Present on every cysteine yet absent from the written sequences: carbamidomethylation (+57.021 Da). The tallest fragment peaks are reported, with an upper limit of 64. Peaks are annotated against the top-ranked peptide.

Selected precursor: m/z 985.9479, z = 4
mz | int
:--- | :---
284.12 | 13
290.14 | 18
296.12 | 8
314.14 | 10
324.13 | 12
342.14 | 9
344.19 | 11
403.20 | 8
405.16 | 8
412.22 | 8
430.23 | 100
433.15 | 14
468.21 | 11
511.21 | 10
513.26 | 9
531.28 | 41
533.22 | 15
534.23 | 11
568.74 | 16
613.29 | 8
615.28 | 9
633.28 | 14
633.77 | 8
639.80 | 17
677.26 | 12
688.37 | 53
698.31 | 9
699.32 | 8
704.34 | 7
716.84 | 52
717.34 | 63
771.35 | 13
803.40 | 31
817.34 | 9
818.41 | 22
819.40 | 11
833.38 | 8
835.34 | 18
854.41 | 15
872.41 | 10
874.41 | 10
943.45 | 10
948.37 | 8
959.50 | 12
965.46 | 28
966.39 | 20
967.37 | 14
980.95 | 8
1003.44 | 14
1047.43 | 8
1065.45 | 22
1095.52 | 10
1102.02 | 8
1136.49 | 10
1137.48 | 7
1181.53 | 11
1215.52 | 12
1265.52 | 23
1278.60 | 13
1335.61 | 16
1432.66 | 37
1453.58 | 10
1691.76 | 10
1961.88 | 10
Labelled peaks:
430.23  y4
531.28  y5 +T
818.41  y7 +TW
965.46  y8 +F
1181.53  y10 +SE
1278.60  y11 +P
639.80  y11^2+
1335.61  y12 +G
1432.66  y13 +P
716.84  y13^2+
1691.76  y16 +GTT
980.95  y19^2+ +PGN(+0.98)
1102.02  y22^2+ +GGK
433.15  b5
677.26  b7 +PF
835.34  b9 +SA
966.39  b10 +M
1065.45  b11 +V
1136.49  b12 +A
1265.52  b13 +E
1453.58  b15 +MG
412.22  y4-18
513.26  y5-18
817.34  b9-18
948.37  b10-18
1047.43  b11-18
284.12  int(PDA)
296.12  int(PSE-18)
314.14  int(PSE)
344.19  int(TGGK)
403.20  int(PFSA)
405.16  int(CPF)
468.21  int(PGPSE)
534.23  int(PFSAM)
615.28  int(PGPSEF)
717.34  y13^2+ 13C
Peptide matches:
- TGGGCPFSAMVAEMGLATGGKPGN(+0.98)GTTPGPSEFTWTPDAK | moderate
Observed mass: 3939.762 Da

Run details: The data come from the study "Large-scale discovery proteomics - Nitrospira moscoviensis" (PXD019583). Species of origin: Nitrospira moscoviensis. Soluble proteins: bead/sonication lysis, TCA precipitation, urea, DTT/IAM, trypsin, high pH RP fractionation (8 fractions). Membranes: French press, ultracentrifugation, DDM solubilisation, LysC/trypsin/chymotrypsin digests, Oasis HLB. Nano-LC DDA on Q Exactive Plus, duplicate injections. Sample details: run type: fraction series; strain: M-1; genome: NZ_CP011801.1; material: cells; medium: NOB mineral salts medium with nitrite; setting: membrane bioreactor, steady state; extract: soluble protein fraction, high pH reversed-phase fractionated; fraction: high pH fraction 6. Peptides were produced with trypsin as the protease.